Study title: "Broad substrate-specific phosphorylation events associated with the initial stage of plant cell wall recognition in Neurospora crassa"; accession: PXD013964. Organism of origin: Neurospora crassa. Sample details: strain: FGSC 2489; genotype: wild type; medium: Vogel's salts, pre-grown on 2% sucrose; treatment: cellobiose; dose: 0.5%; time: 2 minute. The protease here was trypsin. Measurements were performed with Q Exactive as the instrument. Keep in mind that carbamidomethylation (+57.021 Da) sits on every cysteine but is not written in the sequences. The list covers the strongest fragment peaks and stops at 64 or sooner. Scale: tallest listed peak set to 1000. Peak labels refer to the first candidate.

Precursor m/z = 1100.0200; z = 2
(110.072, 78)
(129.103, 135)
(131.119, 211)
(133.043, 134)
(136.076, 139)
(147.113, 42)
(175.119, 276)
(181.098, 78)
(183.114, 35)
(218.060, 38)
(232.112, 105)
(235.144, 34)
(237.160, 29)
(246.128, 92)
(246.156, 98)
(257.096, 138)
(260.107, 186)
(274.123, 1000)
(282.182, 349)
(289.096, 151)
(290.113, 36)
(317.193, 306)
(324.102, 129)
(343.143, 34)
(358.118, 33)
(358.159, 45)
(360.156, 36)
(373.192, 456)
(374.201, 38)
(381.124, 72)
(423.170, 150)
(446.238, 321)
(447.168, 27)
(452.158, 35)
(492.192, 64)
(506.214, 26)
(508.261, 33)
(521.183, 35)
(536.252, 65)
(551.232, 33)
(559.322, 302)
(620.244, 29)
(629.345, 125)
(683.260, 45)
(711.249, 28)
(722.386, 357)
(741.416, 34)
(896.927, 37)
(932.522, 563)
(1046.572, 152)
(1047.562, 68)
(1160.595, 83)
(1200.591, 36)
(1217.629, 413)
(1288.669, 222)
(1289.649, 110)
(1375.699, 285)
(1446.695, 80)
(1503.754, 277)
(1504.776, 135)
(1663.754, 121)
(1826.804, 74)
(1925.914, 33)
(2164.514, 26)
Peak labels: 133.043 = immonium C(cam), 136.076 = immonium Y, 175.119 = y(1), 218.060 = internal CG, 232.112 = internal CV-28, 246.128 = a(2), 246.156 = y(2), 260.107 = internal CV, 274.123 = b(2), 289.096 = internal CGA, 317.193 = y(3), 324.102 = internal YC, 373.192 = b(3), 381.124 = internal YCG, 423.170 = internal CVY, 446.238 = y(4), 452.158 = internal YCGA, 508.261 = a(4), 536.252 = b(4), 559.322 = y(5), 722.386 = y(6), 932.522 = y(8), 1046.572 = y(9), 1160.595 = y(10), 1200.591 = y(11)-17, 1217.629 = y(11), 1288.669 = y(12), 1375.699 = y(13), 1503.754 = y(15), 1925.914 = y(18)
Possible sequences:
- ICVYCGASAGNNPIYLEAAR | 0.99
Mods: only the fixed ones
Elemental formula: C94H147N27O30S2
Calculated mass: 2198.0249 Da
Precursor error: +0.3 ppm
Backbone bonds with an ion: 16 of 19
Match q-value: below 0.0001
Protein: Lysine decarboxylase-like protein (NCU06711, Q1K6Y0)
Protein positions: 18-37
Residues whose order the peaks leave open: I1-C2, G6-A7, P13-I14